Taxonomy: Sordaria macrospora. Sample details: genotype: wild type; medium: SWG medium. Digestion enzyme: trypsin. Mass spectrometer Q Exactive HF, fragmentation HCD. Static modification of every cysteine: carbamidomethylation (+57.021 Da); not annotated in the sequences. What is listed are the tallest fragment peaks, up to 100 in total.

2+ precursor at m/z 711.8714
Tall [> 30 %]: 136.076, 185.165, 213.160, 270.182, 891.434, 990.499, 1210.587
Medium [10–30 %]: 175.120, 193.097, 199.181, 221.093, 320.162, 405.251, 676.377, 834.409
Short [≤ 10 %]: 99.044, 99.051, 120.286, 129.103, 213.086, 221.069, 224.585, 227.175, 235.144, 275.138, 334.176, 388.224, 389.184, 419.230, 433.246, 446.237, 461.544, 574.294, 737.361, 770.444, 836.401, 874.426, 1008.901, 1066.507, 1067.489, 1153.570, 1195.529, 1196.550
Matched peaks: y1 175.120; y4 446.237; y5 574.294; y6 737.361; y7 834.409; y8 891.434; y9 990.499; y10 1153.570; y11 1210.587; b2 213.160; b3 270.182; b4 433.246; a2 185.165; a4 405.251; internal GY-CO 193.097; internal GY 221.093; internal GYV 320.162; internal IGY 334.176; internal PYQ 389.184; imm(Y) 136.076
Top candidate: VIGYVGPYQAAER (secure, 99%)
Modifications: none
Chemical formula: C65H99N17O19
Share of listed intensity explained: 82%
Bond coverage: 9 of 12
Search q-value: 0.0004
Source protein: Uncharacterized protein (SMACR_02584, A0A8S8ZY91)
Protein's organism: Sordaria macrospora
Stretches of unproven order: V1-I2, A10-E12